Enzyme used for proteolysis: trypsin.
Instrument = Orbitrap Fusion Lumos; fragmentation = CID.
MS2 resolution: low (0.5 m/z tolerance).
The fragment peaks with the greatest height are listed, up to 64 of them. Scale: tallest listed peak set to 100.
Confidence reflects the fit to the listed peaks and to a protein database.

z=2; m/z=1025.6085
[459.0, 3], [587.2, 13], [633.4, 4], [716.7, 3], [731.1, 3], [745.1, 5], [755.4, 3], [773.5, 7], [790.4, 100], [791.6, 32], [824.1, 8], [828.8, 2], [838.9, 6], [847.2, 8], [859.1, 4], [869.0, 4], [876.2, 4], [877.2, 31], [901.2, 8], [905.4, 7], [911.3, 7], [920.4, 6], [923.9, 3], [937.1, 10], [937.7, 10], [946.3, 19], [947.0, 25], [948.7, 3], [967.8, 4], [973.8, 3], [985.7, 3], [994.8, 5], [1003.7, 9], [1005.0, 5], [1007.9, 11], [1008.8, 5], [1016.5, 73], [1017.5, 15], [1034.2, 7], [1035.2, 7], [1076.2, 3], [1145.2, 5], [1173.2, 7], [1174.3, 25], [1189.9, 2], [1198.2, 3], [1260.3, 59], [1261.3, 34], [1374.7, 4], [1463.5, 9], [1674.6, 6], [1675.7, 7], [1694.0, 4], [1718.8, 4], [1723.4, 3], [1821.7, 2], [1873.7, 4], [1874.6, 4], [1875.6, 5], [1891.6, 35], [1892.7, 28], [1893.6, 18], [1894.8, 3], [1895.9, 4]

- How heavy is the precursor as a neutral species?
  2049.202 Da, from (m/z − 1.00728) × 2.

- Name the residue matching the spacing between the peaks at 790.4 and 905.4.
  The observed gap, 115.0, agrees with the residue mass of aspartate (D), 115.0.

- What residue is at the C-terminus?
  Lysine, symbol K.

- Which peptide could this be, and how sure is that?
  (tmt)-K(tmt)WQDEDGK(tmt)K(tmt)
Confidence: almost certain

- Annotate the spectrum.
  [(587.2, "b1"), (755.4, "b2-H2O"), (790.4, "y3"), (791.6, "y3+i"), (901.2, "b3"), (905.4, "y4"), (1260.3, "b6"), (1261.3, "b6+i"), (1463.5, "y8"), (1674.6, "b8"), (1675.7, "b8+i")]

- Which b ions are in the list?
  b1, b3, b6 and b8.

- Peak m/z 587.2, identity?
  m/z 587.2 corresponds to b1, i.e. the first residue (K), charge 1+.